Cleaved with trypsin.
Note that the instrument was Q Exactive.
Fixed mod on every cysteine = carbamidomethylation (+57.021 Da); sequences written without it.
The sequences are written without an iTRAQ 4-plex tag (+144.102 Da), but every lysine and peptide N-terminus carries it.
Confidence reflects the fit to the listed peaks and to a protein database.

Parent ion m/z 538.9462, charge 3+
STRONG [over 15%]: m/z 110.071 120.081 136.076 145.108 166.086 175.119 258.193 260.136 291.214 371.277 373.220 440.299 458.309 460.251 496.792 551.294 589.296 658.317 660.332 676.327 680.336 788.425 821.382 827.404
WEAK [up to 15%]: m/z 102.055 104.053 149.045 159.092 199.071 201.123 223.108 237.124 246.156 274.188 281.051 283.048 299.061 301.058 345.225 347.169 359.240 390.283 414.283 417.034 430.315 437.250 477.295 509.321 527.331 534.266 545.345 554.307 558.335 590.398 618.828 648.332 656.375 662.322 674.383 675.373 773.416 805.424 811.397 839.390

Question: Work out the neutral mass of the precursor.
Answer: It is 1613.817 Da, since (m/z − 1.00728) × 3 gives that value.

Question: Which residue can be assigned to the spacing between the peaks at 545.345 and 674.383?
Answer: The observed gap, 129.038, agrees with the residue mass of glutamate (E), 129.043.

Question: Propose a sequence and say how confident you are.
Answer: LISSENFENYVR [0.99]

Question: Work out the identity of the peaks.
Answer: 102.055 -> immonium E, 120.081 -> immonium F, 136.076 -> immonium Y, 145.108 -> cleaved tag, 175.119 -> y(1), 201.123 -> int. IS, 258.193 -> b(1), 274.188 -> y(2), 371.277 -> b(2), 430.315 -> a(3), 437.250 -> y(3), 440.299 -> b(3)-H2O, 458.309 -> b(3), 527.331 -> b(4)-H2O, 534.266 -> y(4)-NH3, 545.345 -> b(4), 551.294 -> y(4), 656.375 -> b(5)-H2O, 662.322 -> y(5)-H2O, 674.383 -> b(5), 680.336 -> y(5), 788.425 -> b(6), 827.404 -> y(6)